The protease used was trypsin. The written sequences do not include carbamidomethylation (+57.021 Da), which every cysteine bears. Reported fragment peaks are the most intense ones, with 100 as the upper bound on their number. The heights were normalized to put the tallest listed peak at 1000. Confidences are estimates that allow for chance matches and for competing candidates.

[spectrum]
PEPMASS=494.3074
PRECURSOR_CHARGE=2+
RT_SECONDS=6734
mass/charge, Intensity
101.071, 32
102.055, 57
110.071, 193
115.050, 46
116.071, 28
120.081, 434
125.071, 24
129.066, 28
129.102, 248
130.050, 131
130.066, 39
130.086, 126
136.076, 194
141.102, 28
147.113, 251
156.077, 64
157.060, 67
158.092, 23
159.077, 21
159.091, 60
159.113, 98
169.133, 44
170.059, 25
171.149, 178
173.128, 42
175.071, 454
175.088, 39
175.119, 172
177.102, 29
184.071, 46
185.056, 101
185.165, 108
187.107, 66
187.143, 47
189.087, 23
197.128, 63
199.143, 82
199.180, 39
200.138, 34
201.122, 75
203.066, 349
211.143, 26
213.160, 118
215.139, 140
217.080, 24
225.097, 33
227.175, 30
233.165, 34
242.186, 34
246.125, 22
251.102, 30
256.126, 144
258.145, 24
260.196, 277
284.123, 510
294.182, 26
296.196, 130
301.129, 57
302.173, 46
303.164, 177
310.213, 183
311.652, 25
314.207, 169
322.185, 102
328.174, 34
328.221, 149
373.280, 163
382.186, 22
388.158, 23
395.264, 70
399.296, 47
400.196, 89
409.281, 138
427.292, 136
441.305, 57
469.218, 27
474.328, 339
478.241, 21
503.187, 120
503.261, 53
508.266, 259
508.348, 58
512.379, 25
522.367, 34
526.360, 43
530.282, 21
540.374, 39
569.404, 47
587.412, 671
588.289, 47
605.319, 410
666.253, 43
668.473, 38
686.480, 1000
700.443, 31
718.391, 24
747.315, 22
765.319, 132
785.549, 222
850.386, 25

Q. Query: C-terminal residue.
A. Lysine, i.e. K.

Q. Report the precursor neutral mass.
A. 986.600 Da, which is the difference m/z − 1.00728 multiplied by 2.

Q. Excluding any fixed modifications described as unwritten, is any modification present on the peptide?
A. No reportable modification.

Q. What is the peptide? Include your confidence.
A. DSVVLTLLK
Chance of being right: 0.99

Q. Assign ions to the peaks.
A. y1-H2O = 129.102 | y1-NH3 = 130.086 | y1 = 147.113 | int. SV-CO = 159.113 | int. VV-CO = 171.149 | a2 = 175.071 | b2-H2O = 185.056 | int. VL-CO = 185.165 | int. SV = 187.107 | int. LT-CO = 187.143 | int. LT-H2O = 197.128 | int. VV = 199.143 | int. LL-CO = 199.180 | b2 = 203.066 | int. VL = 213.160 | int. LT = 215.139 | int. LL = 227.175 | y2-H2O = 242.186 | y2 = 260.196 | b3-H2O = 284.123 | int. VLT-H2O = 296.196 | int. LTL-H2O = 310.213 | int. VLT = 314.207 | int. LTL = 328.221 | y3 = 373.280 | int. VLTL = 427.292 | int. LTLL = 441.305 | y4 = 474.328 | y5-H2O = 569.404 | y5 = 587.412 | y6-H2O = 668.473 | y6 = 686.480 | y7 = 785.549
Likely also present: VYHSYDLPWFR, charge 3, m/z 494.91; its peaks: y1 = 175.119 | y2 = 322.185 | b3 = 400.196 | y3 = 508.266 | y4 = 605.319 | b6 = 765.319